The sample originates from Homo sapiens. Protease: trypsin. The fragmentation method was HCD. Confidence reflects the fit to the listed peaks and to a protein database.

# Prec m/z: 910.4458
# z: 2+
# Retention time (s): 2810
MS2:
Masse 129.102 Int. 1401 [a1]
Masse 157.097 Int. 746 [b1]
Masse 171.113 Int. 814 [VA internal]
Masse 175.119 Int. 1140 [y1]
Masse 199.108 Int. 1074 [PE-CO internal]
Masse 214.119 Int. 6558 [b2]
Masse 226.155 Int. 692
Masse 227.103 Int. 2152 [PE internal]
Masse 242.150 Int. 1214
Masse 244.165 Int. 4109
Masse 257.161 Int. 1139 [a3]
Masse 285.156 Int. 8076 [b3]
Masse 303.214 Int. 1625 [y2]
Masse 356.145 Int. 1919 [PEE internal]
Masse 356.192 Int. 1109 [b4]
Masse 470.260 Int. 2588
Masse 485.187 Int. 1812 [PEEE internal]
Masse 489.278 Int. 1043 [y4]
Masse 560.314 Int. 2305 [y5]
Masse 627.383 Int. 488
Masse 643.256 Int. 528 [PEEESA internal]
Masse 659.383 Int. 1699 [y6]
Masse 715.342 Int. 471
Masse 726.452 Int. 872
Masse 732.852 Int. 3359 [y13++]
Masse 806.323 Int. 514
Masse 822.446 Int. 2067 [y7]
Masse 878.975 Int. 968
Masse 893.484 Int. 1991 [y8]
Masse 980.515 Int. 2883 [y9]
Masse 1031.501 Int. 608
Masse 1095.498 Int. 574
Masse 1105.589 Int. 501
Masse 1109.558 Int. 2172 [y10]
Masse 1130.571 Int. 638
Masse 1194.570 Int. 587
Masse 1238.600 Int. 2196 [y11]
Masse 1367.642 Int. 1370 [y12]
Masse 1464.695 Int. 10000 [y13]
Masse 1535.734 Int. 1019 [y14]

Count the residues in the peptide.
Number of residues: 17.

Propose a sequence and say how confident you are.
[Carbamyl]-LGAAPEEESAYVAGEKR, confident